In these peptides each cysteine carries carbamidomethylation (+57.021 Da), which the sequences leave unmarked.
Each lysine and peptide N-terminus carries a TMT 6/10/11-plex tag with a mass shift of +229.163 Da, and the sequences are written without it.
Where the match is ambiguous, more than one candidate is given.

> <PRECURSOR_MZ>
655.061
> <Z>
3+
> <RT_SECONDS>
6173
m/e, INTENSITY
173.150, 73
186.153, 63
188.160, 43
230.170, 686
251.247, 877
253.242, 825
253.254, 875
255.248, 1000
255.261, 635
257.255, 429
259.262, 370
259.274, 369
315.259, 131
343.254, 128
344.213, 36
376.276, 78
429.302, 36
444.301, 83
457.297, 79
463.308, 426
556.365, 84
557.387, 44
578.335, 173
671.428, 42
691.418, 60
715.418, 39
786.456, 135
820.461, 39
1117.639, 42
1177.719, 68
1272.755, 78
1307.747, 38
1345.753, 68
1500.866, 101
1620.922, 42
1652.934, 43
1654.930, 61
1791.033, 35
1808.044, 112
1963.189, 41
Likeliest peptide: LTLNDKEIN[+0.9840]SK
Certainty: 99%
Elemental formula: C78[13C]12H154N17[15N]3O27 | Explained intensity: 27% | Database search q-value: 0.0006 | Protein match: VWFD domain-containing protein (MGAL_10B092382A, A0A8B6HNF8) | Order not shown by the fragments: none
Ions assigned: y1 = 376.276, y2 = 463.308, y3 = 578.335, y4 = 691.418, y5 = 820.461, y6 = 1177.719, y10 = 1620.922, b1 = 343.254, b2 = 444.301, b3 = 557.387, b4 = 671.428, b5 = 786.456, b7 = 1272.755, b9 = 1500.866, a1 = 315.259, tag ion = 230.170

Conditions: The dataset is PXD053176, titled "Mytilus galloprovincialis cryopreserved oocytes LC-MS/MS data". The biological source of the sample is Mytilus galloprovincialis. Experimental condition: material: oocytes; multiplexed conditions: seawater control, DMSO 1.5 M, ethylene glycol 1.5 M, each cryoprotectant with flash freezing or monitored slow freezing; fraction: 5. The protein sample was treated with trypsin for digestion. Mass spectrometer used: LTQ Orbitrap Elite.